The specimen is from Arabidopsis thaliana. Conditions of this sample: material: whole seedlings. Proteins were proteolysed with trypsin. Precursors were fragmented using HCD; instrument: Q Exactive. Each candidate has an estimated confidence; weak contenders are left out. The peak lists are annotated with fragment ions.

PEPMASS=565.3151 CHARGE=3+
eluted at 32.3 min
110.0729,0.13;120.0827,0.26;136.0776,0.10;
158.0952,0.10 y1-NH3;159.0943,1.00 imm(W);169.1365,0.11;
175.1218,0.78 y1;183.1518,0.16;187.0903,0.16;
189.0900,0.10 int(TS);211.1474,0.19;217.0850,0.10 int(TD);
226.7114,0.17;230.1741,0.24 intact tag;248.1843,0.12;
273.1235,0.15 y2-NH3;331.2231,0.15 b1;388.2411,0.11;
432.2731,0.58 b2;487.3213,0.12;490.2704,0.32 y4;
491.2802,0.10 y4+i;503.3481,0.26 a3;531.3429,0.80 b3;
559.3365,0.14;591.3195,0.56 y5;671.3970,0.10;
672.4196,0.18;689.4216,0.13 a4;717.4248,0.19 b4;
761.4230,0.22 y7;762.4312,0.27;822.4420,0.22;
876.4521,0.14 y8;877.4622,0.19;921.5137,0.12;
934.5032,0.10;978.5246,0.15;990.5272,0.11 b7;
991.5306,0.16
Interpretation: [+229.1629]-TTVWTDGLTSLDR, probability 99%
Elemental formula: C71[13C]4H121N18[15N]O25; Precursor error: +20.6 ppm; Intensity explained: 65%; Cleavages seen: 10 of 12; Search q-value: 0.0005; Observed mass: 1692.923 Da